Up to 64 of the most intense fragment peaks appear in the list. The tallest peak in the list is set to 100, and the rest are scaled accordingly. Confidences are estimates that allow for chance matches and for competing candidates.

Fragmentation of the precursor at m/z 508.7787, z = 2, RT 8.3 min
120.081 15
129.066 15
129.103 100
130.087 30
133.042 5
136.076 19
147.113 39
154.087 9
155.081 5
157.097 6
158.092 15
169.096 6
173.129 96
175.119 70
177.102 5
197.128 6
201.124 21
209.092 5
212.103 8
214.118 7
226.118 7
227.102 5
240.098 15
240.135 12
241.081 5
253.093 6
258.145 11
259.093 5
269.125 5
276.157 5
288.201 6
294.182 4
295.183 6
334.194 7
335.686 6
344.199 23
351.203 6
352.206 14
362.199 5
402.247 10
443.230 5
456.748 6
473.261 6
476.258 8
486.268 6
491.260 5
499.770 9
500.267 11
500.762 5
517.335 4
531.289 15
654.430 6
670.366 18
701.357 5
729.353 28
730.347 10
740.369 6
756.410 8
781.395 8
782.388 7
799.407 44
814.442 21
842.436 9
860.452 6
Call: SLERENIR, probable
Elemental formula: C41H73N15O15; Mass error: +1.8 ppm; Matched intensity: 47%; Observed mass: 1015.543 Da; Order not fixed by the main ion series: S1-L2
Matched peaks: 158.092 = y1-17, 173.129 = a2, 175.119 = y1, 201.124 = b2, 288.201 = y2, 335.686 = y5-17^2, 344.199 = y5^2, 402.247 = y3, 456.748 = y7-17^2, 486.268 = b4, 499.770 = prec-18^2, 500.267 = prec-17^2, 531.289 = y4, 670.366 = y5-17, 701.357 = a6, 729.353 = b6, 799.407 = y6-17, 814.442 = a7, 842.436 = b7

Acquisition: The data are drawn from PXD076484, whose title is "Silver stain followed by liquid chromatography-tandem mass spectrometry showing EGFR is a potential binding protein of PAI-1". The specimen is from Homo sapiens. Experimental condition: strain: Panc-1; material: pancreatic ductal adenocarcinoma cells; treatment: pull-down with bait Flag-PAI-1; extract: anti-Flag immunoprecipitate. Digestion protease: trypsin. The measurements used Q Exactive Plus as the mass spectrometer and HCD for fragmentation.